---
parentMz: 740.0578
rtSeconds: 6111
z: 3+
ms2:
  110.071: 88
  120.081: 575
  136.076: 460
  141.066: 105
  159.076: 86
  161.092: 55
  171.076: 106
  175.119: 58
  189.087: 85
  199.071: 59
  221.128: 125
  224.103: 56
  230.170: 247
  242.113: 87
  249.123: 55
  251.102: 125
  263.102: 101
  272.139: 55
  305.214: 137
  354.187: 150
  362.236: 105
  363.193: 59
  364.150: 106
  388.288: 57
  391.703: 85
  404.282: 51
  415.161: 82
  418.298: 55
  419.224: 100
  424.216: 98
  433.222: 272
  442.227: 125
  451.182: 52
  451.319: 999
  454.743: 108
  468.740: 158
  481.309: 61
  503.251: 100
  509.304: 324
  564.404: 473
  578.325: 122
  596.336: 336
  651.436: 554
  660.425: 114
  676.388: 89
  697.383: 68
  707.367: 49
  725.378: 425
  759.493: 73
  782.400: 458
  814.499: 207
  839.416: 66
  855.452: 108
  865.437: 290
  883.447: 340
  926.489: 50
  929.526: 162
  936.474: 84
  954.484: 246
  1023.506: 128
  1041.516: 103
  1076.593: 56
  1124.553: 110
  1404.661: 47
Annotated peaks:
y1 +K[+304.2071] 451.319
y2 +L 564.404
y3 +S 651.436
y4 +Y 814.499
y5 +D 929.526
y6 +F 1076.593
b1 +[+304.2071]-G 362.236
b2 +F 509.304
b3 +S 596.336
b4 +E 725.378
b5 +G 782.400
b6 +T 883.447
b7 +A 954.484
b8 +S 1041.516
b11 +TFD 1404.661
b3-H2O 578.325
b4-H2O 707.367
b6-H2O 865.437
b7-H2O 936.474
b8-H2O 1023.506
b9-H2O 1124.553
a2 481.309
a4 697.383
a6 855.452
a7 926.489
internal GT-H2O 141.066
internal GT 159.076
internal ST-CO 161.092
internal ST-H2O 171.076
internal ST 189.087
internal TF-CO 221.128
internal TF 249.123
internal YS 251.102
internal FD 263.102
internal FSE 364.150
internal STFD 451.182
imm F 120.081
imm Y 136.076
intact tag 305.214
Candidates, best first:
1. [+304.2071]-GFSEGTASTFDYSLK[+304.2071] 99%
PTMs: a TMTpro tag on the N-terminus and a TMTpro tag on K15; Chemical formula: C88[13C]14H154N18[15N]4O32; Theoretical neutral mass: 2217.1451 Da; Mass error: +2.9 ppm; Bonds covered: 14 of 14; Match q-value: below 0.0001; Residues whose order the peaks leave open: none

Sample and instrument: The sample was taken from Homo sapiens. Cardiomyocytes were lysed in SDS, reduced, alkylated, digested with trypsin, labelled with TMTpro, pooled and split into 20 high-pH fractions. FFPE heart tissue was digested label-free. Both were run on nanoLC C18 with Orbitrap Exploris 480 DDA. Digested with trypsin. Mass spectrometer Orbitrap Exploris 480, fragmentation HCD.